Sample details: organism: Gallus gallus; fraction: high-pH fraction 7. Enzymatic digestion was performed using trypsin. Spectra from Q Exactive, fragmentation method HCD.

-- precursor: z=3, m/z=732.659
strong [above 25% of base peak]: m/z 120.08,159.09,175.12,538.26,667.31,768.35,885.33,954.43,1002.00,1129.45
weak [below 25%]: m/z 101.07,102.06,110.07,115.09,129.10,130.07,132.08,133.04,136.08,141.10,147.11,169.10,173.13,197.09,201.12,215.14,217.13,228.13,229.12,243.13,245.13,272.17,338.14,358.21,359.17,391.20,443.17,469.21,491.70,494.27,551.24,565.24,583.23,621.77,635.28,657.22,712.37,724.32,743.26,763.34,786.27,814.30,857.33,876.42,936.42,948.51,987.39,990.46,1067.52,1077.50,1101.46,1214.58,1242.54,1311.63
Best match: VEC(cam)GHC(cam)AAPFLWTEFTDR (secure, 99%)
Molecular formula: C97H138N26O29S2 | Calculated monoisotopic mass: 2194.9564 Da | Bonds covered: 13 of 17 | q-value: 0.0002 | Taxon: Gallus gallus | Measured neutral mass: 2194.955 Da | Order taken from the database: V1-E2, C3-H5, T16-D17
Ion assignments: 102.06 [immonium E], 110.07 [immonium H], 120.08 [immonium F], 133.04 [immonium C(cam)], 141.10 [int(AP-CO)], 159.09 [immonium W], 169.10 [int(AP)], 175.12 [y_1], 201.12 [a_2], 217.13 [int(PF-CO)], 229.12 [b_2], 245.13 [int(PF)], 358.21 [int(PFL)], 391.20 [y_3], 443.17 [b_8++], 469.21 [y_7-NH3++], 491.70 [b_9++], 538.26 [y_4], 565.24 [b_10++], 583.23 [b_5], 621.77 [b_11++], 667.31 [y_5], 743.26 [b_6], 768.35 [y_6], 814.30 [b_7], 885.33 [b_8], 936.42 [y_7-H2O], 954.43 [y_7], 1067.52 [y_8], 1101.46 [a_10], 1129.45 [b_10], 1214.58 [y_9], 1242.54 [b_11], 1311.63 [y_10]